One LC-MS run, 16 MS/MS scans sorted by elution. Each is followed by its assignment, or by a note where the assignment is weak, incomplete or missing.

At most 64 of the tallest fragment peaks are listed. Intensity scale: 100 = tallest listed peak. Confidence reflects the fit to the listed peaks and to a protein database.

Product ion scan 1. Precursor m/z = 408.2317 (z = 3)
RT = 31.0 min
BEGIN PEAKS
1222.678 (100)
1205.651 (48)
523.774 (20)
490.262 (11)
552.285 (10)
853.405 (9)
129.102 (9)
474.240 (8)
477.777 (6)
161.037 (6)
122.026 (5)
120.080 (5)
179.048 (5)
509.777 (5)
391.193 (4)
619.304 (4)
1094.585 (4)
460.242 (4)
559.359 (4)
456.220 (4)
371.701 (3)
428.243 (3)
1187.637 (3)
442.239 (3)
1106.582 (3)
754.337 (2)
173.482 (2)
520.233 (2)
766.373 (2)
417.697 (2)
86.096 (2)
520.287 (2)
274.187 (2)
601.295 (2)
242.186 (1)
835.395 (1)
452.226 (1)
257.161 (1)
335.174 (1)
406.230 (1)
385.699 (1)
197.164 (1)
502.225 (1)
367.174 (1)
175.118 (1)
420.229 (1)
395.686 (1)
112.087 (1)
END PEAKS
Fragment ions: y2 at 274.187; y4 at 490.262; y5 at 619.304; y6 at 766.373; y7 at 853.405; y9 at 1094.585; b2 at 242.186; y2-NH3 at 257.161; y5-H2O at 601.295; y7-H2O at 835.395; prec at 1222.678; immonium L/I at 86.096; immonium R-NH3 at 112.087; immonium F at 120.080
Sequence: KLKSFESERV
ID confidence: strong
Mods: none

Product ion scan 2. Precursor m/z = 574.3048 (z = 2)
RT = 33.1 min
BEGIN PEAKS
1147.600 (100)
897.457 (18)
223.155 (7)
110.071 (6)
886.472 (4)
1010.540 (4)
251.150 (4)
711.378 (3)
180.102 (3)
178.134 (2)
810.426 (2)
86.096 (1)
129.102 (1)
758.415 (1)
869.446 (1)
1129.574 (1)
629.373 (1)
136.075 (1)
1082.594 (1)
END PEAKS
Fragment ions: y6 at 711.378; y7 at 897.457; y8 at 1010.540; b2 at 251.150; a2 at 223.155; prec at 1147.600; immonium L/I at 86.096; immonium H at 110.071; immonium Y at 136.075
Sequence: HIWGKYTRS
ID confidence: very strong
Mods: none

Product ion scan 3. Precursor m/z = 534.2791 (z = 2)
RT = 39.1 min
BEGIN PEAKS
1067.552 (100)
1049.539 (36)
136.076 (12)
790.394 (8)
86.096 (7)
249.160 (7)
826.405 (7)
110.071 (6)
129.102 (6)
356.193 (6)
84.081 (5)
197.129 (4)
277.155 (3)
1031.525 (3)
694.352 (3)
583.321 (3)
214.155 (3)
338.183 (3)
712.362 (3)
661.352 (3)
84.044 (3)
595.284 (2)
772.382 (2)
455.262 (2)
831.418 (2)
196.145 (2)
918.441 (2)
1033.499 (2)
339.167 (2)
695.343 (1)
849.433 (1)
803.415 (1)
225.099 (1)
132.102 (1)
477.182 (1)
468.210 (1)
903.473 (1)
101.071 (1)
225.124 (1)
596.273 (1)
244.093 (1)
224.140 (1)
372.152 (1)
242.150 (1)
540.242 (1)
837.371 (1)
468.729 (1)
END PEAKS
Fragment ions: y1 at 132.102; y4 at 455.262; y5 at 583.321; y7 at 826.405; b2 at 242.150; b3 at 356.193; b6 at 712.362; b8²⁺ at 468.729; b2-H2O at 224.140; b2-NH3 at 225.124; b3-H2O at 338.183; b3-NH3 at 339.167; b4-NH3 at 468.210; b5-H2O at 595.284; b5-NH3 at 596.273; b6-H2O at 694.352; b6-NH3 at 695.343; b7-H2O at 831.418; b8-H2O at 918.441; a1 at 101.071; a2 at 214.155; prec at 1067.552; int(NEQ) at 372.152; immonium E-H2O at 84.044; immonium L/I at 86.096; immonium H at 110.071
Sequence: QLNEQVHSL
ID confidence: very strong
Mods: none

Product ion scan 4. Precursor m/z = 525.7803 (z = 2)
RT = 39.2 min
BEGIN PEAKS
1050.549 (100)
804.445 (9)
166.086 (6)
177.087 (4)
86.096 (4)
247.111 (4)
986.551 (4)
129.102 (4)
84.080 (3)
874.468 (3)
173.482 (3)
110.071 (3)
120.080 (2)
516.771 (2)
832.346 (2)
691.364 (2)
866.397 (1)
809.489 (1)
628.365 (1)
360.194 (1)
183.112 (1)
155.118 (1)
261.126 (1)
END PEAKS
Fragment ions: y2 at 177.087; y7 at 691.364; y8 at 804.445; b2 at 247.111; b3 at 360.194; b8 at 874.468; b2-CH4SO at 183.112; prec-H2O²⁺ at 516.771; prec at 1050.549; immonium K-NH3 at 84.080; immonium L/I at 86.096
Sequence: VM(ox)LEKGSLSA
ID confidence: strong
Mods: oxidation on M2

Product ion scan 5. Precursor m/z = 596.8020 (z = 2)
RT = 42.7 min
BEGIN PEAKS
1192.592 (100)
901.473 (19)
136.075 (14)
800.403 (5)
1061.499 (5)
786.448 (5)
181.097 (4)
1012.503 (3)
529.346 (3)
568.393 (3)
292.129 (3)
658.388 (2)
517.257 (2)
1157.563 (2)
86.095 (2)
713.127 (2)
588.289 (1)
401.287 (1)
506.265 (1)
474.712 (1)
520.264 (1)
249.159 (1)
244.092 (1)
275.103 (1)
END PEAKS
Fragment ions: y3 at 401.287; y4 at 529.346; y5 at 658.388; y6 at 786.448; y7 at 901.473; b2 at 292.129; b7²⁺ at 474.712; b8 at 1061.499; y8-NH3 at 1012.503; y8-H2O²⁺ at 506.265; b2-NH3 at 275.103; prec-NH3²⁺ at 588.289; prec at 1192.592; immonium L/I at 86.095; immonium Y at 136.075
Sequence: YQDQEQRIL
ID confidence: very strong
Mods: none

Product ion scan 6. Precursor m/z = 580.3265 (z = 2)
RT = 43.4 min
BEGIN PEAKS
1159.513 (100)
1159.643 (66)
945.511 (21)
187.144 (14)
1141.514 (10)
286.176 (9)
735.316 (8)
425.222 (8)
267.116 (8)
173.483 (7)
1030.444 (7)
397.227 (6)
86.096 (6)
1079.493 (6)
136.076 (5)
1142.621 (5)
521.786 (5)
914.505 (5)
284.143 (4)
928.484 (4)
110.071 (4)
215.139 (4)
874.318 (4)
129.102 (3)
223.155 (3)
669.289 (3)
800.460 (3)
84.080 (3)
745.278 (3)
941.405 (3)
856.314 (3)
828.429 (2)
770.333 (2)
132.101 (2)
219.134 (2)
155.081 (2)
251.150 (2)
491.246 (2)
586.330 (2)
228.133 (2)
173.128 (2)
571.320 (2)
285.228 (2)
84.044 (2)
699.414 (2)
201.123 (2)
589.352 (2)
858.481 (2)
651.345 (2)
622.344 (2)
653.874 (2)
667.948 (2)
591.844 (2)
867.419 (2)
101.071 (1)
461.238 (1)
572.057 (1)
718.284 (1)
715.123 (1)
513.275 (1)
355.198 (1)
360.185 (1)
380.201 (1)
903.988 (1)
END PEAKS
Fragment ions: y3 at 360.185; y4 at 461.238; y7 at 858.481; y8 at 945.511; b2 at 215.139; b5 at 586.330; b6 at 699.414; b7 at 800.460; b8 at 914.505; b9²⁺ at 521.786; y2-H2O at 228.133; y8-NH3 at 928.484; b9-NH3²⁺ at 513.275; a2 at 187.144; prec-H2O²⁺ at 571.320; prec at 1159.643; immonium Q-NH3 at 84.044; immonium L/I at 86.096; immonium Q at 101.071
Sequence: TLSQRITNQV
ID confidence: very strong
Mods: none

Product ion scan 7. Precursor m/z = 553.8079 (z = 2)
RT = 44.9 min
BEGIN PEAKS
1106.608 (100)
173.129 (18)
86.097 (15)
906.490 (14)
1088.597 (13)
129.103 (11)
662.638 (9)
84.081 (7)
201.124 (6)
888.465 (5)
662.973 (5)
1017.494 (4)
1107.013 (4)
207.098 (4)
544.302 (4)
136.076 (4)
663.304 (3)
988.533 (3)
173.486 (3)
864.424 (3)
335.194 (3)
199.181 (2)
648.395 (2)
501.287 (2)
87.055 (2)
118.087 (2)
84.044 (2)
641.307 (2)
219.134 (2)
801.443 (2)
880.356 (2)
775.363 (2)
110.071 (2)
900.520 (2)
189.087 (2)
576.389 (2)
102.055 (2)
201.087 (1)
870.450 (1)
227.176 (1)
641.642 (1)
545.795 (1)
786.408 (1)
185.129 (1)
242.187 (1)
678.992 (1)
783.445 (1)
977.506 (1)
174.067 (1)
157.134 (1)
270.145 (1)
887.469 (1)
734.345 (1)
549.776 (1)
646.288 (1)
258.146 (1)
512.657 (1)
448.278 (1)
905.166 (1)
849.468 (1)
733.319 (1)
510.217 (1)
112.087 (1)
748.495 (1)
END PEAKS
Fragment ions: y2 at 207.098; y3 at 335.194; y4 at 448.278; y6 at 648.395; y8 at 849.468; y9 at 906.490; b2 at 201.124; b3 at 258.146; b9 at 900.520; b10²⁺ at 501.287; y2-H2O at 189.087; a2 at 173.129; prec at 1106.608; immonium K-NH3 at 84.081; immonium L/I at 86.097; immonium N at 87.055
Sequence: SLGNSSILKTS
ID confidence: very strong
Mods: none

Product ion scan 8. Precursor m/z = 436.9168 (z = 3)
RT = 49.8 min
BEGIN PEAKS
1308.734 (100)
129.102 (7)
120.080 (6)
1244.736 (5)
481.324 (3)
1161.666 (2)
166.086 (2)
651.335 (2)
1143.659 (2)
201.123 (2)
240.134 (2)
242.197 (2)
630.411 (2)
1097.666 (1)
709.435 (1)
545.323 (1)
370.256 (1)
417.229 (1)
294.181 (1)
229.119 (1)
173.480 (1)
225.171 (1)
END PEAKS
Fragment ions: y1 at 166.086; y2 at 294.181; y5 at 651.335; b3 at 417.229; b4 at 545.323; b9 at 1143.659; b4-CH4SO at 481.324; b6-CH4SO at 709.435; a2 at 242.197; prec at 1308.734; immonium F at 120.080
Sequence: RIM(ox)KIDIEKF
ID confidence: strong
Mods: oxidation on M3

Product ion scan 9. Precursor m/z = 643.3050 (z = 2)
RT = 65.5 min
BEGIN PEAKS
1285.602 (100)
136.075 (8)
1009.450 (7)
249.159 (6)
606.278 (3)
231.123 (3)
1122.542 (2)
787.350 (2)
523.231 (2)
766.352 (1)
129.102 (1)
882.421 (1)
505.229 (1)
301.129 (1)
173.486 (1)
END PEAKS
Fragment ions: y4 at 523.231; y6 at 766.352; y8 at 1009.450; y8²⁺ at 505.229; y9 at 1122.542; b7-H2O at 882.421; a2 at 249.159; prec at 1285.602; immonium Y at 136.075
Sequence: YIGWDKHYGF
ID confidence: strong
Mods: none

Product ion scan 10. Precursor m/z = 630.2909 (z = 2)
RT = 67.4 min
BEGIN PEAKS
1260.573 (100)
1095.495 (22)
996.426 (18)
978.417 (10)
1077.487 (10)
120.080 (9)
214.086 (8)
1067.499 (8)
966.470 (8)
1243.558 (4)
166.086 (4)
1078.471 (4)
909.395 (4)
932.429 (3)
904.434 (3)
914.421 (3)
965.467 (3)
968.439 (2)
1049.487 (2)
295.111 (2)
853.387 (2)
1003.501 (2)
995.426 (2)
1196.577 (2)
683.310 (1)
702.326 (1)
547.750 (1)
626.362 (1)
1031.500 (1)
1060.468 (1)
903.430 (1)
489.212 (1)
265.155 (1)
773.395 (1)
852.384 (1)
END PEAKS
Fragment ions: y1 at 166.086; y2 at 265.155; y7 at 852.384; y8 at 965.467; b2 at 295.111; b8 at 995.426; b9²⁺ at 547.750; b8-H2O²⁺ at 489.212; immonium F at 120.080
Sequence: FM(ox)IDRDNSVF
ID confidence: strong
Mods: oxidation on M2

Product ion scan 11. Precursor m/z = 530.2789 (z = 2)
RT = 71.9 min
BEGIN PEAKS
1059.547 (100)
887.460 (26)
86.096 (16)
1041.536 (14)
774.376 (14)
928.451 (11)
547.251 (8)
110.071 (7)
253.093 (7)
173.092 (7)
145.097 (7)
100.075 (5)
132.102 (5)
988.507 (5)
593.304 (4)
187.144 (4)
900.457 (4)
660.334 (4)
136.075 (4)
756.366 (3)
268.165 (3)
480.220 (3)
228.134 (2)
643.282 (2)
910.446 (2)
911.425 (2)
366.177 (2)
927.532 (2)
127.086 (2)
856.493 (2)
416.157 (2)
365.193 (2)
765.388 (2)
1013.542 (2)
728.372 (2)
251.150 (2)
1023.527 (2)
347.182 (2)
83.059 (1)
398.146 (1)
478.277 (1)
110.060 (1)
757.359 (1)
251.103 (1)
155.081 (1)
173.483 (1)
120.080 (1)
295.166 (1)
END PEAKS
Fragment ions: y1 at 132.102; y2 at 295.166; y4 at 547.251; y5 at 660.334; y6 at 774.376; y7 at 887.460; y8 at 988.507; b2 at 173.092; b7 at 765.388; b8 at 928.451; y6-H2O at 756.366; b2-H2O at 155.081; b3-H2O at 268.165; b8-H2O at 910.446; b8-NH3 at 911.425; a2 at 145.097; a8 at 900.457; prec at 1059.547; int(LN) at 228.134; int(IH) at 251.150; int(HD) at 253.093; int(NIH) at 365.193; int(IHD) at 366.177; int(HDY) at 416.157; int(LNIH) at 478.277; int(NIHD) at 480.220; immonium L/I at 86.096; immonium H at 110.071; immonium Y at 136.075
Sequence: ATLNIHDYL
ID confidence: very strong
Mods: none

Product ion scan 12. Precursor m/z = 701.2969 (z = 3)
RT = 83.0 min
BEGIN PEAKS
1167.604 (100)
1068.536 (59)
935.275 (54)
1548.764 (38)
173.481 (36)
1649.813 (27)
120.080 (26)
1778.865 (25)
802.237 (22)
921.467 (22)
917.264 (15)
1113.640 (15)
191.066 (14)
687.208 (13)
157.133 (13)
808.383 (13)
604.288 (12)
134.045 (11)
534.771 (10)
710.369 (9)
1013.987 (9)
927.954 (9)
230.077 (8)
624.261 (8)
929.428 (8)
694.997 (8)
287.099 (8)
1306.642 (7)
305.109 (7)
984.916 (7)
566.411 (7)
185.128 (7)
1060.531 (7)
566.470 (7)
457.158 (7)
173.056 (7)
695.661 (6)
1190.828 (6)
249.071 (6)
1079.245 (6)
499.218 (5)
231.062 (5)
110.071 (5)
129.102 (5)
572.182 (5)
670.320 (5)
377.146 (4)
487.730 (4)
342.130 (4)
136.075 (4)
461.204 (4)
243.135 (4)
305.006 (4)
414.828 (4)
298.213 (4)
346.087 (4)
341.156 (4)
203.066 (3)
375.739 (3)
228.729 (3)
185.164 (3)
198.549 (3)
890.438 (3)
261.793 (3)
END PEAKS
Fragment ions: y1 at 134.045; y2 at 249.071; y8 at 935.275; b2 at 185.128; b3 at 298.213; b7 at 808.383; b8 at 921.467; b9 at 1068.536; b9²⁺ at 534.771; b10 at 1167.604; b17²⁺ at 984.916; y2-H2O at 231.062; y3-H2O at 346.087; y8-H2O at 917.264; a2 at 157.133; int(LE) at 243.135; int(PED) at 342.130; int(PEDD) at 457.158; int(PEDDD) at 572.182; int(PEDDDD) at 687.208; immonium H at 110.071; immonium F at 120.080
Sequence: ALLEEHDIFVPEDDDDDD
ID confidence: strong
Mods: none

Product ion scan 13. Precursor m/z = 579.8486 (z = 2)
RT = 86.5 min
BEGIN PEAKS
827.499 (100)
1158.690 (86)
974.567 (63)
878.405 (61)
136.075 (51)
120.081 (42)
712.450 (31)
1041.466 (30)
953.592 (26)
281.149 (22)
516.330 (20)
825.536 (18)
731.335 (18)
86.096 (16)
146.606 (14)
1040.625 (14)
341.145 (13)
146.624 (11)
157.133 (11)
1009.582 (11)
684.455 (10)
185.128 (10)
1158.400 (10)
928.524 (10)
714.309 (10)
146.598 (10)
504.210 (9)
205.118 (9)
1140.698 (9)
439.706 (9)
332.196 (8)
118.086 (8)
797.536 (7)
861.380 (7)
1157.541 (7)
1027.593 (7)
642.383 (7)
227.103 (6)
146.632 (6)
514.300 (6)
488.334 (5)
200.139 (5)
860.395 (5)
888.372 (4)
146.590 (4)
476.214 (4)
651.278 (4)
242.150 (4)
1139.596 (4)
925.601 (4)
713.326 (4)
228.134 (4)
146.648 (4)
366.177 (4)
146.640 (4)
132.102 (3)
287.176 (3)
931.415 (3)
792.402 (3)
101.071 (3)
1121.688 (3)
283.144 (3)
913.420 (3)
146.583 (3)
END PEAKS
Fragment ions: y1 at 132.102; y7 at 827.499; y8 at 974.567; b2 at 185.128; b3 at 332.196; b8 at 928.524; b9 at 1027.593; b9²⁺ at 514.300; b9-H2O at 1009.582; a2 at 157.133; prec at 1158.690; immonium L/I at 86.096; immonium F at 120.081
Sequence: ALFPERITVL
ID confidence: strong
Mods: none

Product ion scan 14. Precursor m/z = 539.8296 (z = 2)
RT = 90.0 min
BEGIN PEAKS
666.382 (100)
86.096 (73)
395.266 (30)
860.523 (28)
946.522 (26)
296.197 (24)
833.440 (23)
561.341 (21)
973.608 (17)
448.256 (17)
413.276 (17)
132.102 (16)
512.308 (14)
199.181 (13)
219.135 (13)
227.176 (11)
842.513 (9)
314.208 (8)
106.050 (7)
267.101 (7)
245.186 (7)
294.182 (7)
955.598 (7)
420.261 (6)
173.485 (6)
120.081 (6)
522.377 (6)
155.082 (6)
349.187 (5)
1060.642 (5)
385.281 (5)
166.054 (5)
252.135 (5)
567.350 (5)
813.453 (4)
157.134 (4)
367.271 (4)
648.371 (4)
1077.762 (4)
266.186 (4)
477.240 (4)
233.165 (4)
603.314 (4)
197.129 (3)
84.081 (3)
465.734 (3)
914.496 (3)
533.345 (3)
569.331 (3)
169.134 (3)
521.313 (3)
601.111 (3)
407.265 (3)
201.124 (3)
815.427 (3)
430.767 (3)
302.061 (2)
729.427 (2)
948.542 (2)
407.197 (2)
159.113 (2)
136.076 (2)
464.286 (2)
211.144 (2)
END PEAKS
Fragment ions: y1 at 106.050; y2 at 219.135; y5 at 512.308; y6 at 569.331; y7 at 666.382; b2 at 227.176; b3 at 314.208; b4 at 413.276; b6 at 567.350; b9 at 860.523; b10 at 973.608; y2-H2O at 201.124; y7-H2O at 648.371; b3-H2O at 296.197; b4-H2O at 395.266; b9-H2O at 842.513; b10-H2O at 955.598; a2 at 199.181; a4 at 385.281; int(PG) at 155.082; int(VP-CO) at 169.134; int(VP) at 197.129; int(PGP) at 252.135; int(PPV) at 294.182; int(PGPP) at 349.187; int(PPVL) at 407.265; int(PGPPV) at 448.256; int(PGPPVL) at 561.341; immonium L/I at 86.096
Sequence: LLSVPGPPVLS
ID confidence: very strong
Mods: none
Probably co-isolated: FLNIDPITM(ox) (2+), giving y1 at 166.054; y2 at 267.101; y4 at 477.240; b5 at 603.314; b7 at 813.453; b8 at 914.496

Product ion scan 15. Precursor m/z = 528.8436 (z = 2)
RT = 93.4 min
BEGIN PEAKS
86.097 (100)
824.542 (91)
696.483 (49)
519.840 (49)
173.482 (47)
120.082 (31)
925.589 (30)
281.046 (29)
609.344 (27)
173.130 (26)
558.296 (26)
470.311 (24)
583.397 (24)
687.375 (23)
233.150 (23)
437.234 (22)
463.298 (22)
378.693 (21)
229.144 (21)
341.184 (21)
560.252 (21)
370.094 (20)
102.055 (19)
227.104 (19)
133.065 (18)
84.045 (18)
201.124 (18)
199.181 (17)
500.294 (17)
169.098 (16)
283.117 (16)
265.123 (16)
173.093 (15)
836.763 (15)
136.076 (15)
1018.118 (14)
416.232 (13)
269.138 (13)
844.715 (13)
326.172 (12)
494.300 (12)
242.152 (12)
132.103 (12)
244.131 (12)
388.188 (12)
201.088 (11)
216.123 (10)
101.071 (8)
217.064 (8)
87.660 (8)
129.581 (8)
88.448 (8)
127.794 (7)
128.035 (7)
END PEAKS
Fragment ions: y1 at 132.103; y2 at 233.150; b2 at 201.124; b4 at 470.311; b5 at 583.397; b6 at 696.483; b7 at 824.542; b8 at 925.589; b8²⁺ at 463.298; a2 at 173.130; prec-H2O²⁺ at 519.840; int(LQ) at 242.152; immonium Q-NH3 at 84.045; immonium L/I at 86.097; immonium Q at 101.071
Sequence: SLIRILQTI
ID confidence: very strong
Mods: none

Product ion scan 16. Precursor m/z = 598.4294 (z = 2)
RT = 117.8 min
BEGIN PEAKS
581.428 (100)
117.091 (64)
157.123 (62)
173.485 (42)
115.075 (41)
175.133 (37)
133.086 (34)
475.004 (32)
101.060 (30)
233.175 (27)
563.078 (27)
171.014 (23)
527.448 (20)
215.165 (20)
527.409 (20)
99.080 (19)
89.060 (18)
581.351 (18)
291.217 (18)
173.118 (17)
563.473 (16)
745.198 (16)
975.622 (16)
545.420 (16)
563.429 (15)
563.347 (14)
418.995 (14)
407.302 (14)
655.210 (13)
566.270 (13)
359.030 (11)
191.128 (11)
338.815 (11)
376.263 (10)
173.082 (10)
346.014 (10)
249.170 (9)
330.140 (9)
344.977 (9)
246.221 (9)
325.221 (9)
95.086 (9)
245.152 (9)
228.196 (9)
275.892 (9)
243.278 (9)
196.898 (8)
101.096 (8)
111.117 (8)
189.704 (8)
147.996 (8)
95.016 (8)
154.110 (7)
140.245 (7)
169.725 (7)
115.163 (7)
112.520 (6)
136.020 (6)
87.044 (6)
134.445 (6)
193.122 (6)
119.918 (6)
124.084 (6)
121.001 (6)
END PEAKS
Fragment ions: b5 at 581.428; b5²⁺ at 291.217; b5-H2O at 563.429
Sequence: ILKILTGKIVV-(amid)
ID confidence: weak

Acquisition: Taxonomy: Homo sapiens. Experimental condition: run type: fraction series; strain: SK-N-MC expressing HLA-A*02:01; material: cells; health: Ewing sarcoma; treatment: untreated; extract: HLA class I peptides (bb7.2 immunoprecipitation); fraction: 5. Digestion: none; peptides measured without protease treatment. The mass spectrometer was Orbitrap Fusion.